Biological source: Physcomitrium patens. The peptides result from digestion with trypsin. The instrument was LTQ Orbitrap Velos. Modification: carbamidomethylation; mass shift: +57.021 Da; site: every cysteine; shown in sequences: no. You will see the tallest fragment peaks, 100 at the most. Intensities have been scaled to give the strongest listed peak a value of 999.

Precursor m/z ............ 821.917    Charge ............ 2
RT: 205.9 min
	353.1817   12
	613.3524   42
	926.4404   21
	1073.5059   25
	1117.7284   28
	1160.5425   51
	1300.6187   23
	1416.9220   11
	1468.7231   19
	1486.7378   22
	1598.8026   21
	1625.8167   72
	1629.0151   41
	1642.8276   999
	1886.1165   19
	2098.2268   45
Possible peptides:
* [-17.0265]-QIAGLSFTNDNRPAR [high, 90%]
Mods: cyclisation to pyroglutamate on the N-terminus
Molecular formula: C70H111N23O23
Matched intensity: 82%
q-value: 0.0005
Species: Physcomitrium patens
Marked peaks:
b4 353.1817
y5 613.3524
y8-NH3 926.4404
y9-NH3 1073.5059
y10-NH3 1160.5425
b12 1300.6187
b14 1468.7231
p 1642.8276